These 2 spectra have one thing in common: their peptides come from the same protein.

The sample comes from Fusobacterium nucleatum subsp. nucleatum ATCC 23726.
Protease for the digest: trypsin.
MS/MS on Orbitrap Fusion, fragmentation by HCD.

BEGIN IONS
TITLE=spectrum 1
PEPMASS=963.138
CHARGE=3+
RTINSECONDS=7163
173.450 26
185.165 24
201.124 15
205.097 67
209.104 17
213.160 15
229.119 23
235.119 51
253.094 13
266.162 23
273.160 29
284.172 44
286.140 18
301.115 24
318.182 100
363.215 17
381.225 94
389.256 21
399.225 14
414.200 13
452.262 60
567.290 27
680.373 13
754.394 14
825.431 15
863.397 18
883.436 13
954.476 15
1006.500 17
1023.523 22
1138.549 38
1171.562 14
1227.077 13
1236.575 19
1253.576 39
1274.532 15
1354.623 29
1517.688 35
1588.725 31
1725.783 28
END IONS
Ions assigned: 284.172 = y2 +HK; 381.225 = y3 +P; 452.262 = y4 +A; 567.290 = y5 +D; 680.373 = y6 +L; 1023.523 = y9 +QNT; 1138.549 = y10 +D; 1253.576 = y11 +N(deam); 1354.623 = y12 +T; 1517.688 = y13 +Y; 1588.725 = y14 +A; 1725.783 = y15 +H; 863.397 = y15 2+; 1171.562 = y21 2+; 205.097 = b2 +FG; 318.182 = b3 +I; 266.162 = y2-H2O; 363.215 = y3-H2O; 1006.500 = y9-NH3; 1227.077 = y22-H2O 2+; 185.165 = IV-CO internal; 201.124 = VE-CO internal; 209.104 = HA internal; 213.160 = IV internal; 229.119 = VE internal; 235.119 = PH internal; 286.140 = VEG internal; 399.225 = GIVE internal
Best match: FGIVEGLMTTIHAYTN(deam)DQNTLDAPHK [99%]

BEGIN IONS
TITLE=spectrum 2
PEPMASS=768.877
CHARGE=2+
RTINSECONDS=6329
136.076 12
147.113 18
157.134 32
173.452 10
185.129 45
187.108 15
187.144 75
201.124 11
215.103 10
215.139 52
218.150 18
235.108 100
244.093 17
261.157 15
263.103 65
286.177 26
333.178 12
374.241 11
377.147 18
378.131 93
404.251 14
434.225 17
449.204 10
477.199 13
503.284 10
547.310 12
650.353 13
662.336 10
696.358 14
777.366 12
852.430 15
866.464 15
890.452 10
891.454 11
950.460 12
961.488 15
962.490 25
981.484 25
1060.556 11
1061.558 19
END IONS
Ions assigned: 147.113 = y1 +K; 218.150 = y2 +A; 333.178 = y3 +D; 434.225 = y4 +T; 547.310 = y5 +L; 662.336 = y6 +D; 777.366 = y7 +N(deam); 890.452 = y8 +I; 961.488 = y9 +A; 1060.556 = y10 +V; 263.103 = b2 +DF; 378.131 = b3 +D; 477.199 = b4 +V; 201.124 = y2-NH3; 235.108 = a2; 449.204 = a4; 157.134 = AI-CO internal; 185.129 = AI internal; 187.108 = DV-CO internal; 187.144 = LT-CO internal; 215.103 = DV internal; 215.139 = LT internal; 891.454 = y8 isotope
Best match: DFDVVAIN(deam)DLTDAK [99%]

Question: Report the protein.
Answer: Glyceraldehyde-3-phosphate dehydrogenase (gap, D5RAR0).

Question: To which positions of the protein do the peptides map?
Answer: DFDVVAINDLTDAK (26-39), FGIVEGLMTTIHAYTNDQNTLDAPHK (167-192).

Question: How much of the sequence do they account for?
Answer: They cover 40 of 335 residues (12%).